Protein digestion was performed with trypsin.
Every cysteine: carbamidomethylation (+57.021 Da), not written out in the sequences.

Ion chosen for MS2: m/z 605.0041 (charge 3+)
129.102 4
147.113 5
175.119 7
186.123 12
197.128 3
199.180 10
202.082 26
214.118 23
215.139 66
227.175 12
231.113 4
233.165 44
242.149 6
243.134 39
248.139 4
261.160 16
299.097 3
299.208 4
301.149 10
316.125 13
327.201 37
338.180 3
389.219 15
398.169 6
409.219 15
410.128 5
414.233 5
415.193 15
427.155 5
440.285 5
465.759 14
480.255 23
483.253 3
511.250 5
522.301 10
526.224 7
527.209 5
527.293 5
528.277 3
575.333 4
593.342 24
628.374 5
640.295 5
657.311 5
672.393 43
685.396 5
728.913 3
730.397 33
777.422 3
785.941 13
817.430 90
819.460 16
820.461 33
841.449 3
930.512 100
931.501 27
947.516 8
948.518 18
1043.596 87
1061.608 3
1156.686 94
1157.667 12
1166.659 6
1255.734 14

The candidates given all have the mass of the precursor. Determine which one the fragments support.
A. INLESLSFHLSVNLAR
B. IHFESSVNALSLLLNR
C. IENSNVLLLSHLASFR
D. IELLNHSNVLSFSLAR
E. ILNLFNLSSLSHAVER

IENSNVLLLSHLASFR, choice C. Number of matched b and y ions: 1 for A, 1 for B, 18 for C, 4 for D and 2 for E.

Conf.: almost certain
Assignments: [(175.119, "y1"), (186.123, "internal NV-CO"), (199.180, "internal LL-CO"), (202.082, "internal NS"), (214.118, "internal NV"), (215.139, "a2"), (227.175, "internal LL"), (243.134, "b2"), (301.149, "internal SNV"), (316.125, "internal NSN"), (327.201, "internal NVL"), (338.180, "internal LSH"), (409.219, "y3"), (414.233, "internal SNVL"), (415.193, "internal NSNV"), (440.285, "internal NVLL"), (465.759, "y8^2+"), (480.255, "y4"), (522.301, "y9^2+"), (575.333, "y5-H2O"), (593.342, "y5"), (628.374, "y11^2+"), (640.295, "b6-NH3"), (657.311, "b6"), (685.396, "y12^2+"), (728.913, "y13^2+"), (730.397, "y6"), (777.422, "y14-NH3^2+"), (785.941, "y14^2+"), (817.430, "y7"), (841.449, "y15-H2O^2+"), (930.512, "y8"), (1043.596, "y9"), (1156.686, "y10"), (1255.734, "y11")]
Apparently also in the isolation window: FLQFPSVLEK (2+), giving y1 147.113, b2 261.160, b3 389.219, y6 672.393, y7 819.460, y8 947.516